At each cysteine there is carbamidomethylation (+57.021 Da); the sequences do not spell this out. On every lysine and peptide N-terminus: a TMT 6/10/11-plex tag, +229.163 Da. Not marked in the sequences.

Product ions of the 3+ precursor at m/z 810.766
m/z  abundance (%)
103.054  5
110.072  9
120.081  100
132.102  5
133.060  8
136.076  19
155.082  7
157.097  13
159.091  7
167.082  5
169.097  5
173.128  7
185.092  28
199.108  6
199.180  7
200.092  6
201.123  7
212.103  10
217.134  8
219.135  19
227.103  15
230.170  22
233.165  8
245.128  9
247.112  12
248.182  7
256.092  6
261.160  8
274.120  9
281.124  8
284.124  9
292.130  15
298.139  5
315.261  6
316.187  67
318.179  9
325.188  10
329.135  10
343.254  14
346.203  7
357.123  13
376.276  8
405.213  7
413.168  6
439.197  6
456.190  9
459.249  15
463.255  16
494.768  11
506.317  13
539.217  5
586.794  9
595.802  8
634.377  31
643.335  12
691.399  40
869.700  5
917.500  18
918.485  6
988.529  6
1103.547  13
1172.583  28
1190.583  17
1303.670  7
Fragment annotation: 120.081 = Imm-F | 132.102 = y1 | 136.076 = Imm-Y | 155.082 = int(GP) | 157.097 = int(PS-28) | 167.082 = int(PS-18) | 185.092 = int(PS) | 199.108 = int(PE-28) | 201.123 = y2-18 | 217.134 = int(FP-28) | 219.135 = y2 | 227.103 = int(PE) | 230.170 = intact tag | 233.165 = int(IF-28) | 245.128 = int(FP) | 261.160 = int(IF) | 284.124 = int(GPE) | 292.130 = int(YQ) | 298.139 = int(PEA) | 315.261 = a1 | 316.187 = y3 | 318.179 = int(GFL) | 343.254 = b1 | 405.213 = int(IFSG) | 413.168 = int(PEAD) | 439.197 = int(FSGF) | 463.255 = y4 | 506.317 = b2 | 634.377 = b3 | 691.399 = b4 | 917.500 = b6 | 988.529 = b7 | 1103.547 = b8 | 1172.583 = b9-18 | 1190.583 = b9 | 1303.670 = b10
Proposed peptide: IYQGPEADSIFSGFLIFPSL (almost certain, 99%)
Chemical formula: C114[13C]4H173N22[15N]O32 | Theoretical neutral mass: 2429.2722 Da | Matched intensity: 73% | Measured neutral mass: 2429.276 Da | Residues the ladder does not order: P5-E6, F11-I16

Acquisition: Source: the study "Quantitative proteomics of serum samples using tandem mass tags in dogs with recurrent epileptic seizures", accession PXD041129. Derived from Canis lupus. The proteins had been digested by trypsin. The mass spectrometer used for acquisition was Q Exactive.